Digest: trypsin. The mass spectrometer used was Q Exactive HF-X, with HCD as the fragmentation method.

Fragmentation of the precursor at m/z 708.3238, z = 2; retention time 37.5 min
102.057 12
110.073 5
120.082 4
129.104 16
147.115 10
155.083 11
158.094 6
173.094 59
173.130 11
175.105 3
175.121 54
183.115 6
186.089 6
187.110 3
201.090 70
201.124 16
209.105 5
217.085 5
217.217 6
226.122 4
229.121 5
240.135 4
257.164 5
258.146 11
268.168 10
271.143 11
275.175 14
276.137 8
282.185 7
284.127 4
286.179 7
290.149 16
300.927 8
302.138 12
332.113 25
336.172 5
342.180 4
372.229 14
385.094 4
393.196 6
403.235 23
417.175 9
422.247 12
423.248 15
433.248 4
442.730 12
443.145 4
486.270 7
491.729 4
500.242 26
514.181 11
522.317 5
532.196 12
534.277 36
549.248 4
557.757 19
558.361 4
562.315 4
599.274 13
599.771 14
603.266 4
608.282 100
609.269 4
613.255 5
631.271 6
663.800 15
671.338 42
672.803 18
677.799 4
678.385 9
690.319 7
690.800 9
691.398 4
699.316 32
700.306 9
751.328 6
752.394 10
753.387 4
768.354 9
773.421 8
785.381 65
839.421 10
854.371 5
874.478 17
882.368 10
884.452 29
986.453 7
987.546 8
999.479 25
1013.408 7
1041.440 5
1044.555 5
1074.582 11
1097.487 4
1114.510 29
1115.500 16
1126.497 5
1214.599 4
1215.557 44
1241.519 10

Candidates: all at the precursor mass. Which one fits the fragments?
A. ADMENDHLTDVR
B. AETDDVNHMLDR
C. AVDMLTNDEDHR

B. Series b and y, matched ions: 3 for A, 23 for B and 4 for C.

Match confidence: 0.99
Identified fragments: 608.282 y10^2 | 201.090 b2 | 785.381 y6 | 173.094 a2 | 175.121 y1 | 1215.557 y10 | 671.338 y5 | 534.277 y4 | 699.316 precursor-H2O^2 | 1114.510 y9 | 884.452 y7 | 500.242 y8^2 | 999.479 y8 | 332.113 internal TDD | 403.235 y3 | 557.757 y9^2 | 672.803 y11^2 | 290.149 y2 | 201.124 internal LD-CO | 663.800 y11-H2O^2 | 599.771 y10-NH3^2 | 599.274 y10-H2O^2 | 102.057 imm E | 532.196 b5 | 442.730 y7^2 | 302.138 b3 | 514.181 b5-H2O | 1241.519 b11 | 882.368 b8 | 768.354 y6-NH3 | 1013.408 b9 | 393.196 y6^2 | 631.271 b6 | 158.094 y1-NH3 | 217.085 internal TD | 110.073 imm H | 854.371 a8 | 1126.497 b10 | 613.255 b6-H2O | 229.121 internal LD | 1097.487 y9-NH3 | 603.266 a6 | 284.127 b3-H2O | 549.248 y9-NH3^2 | 491.729 y8-NH3^2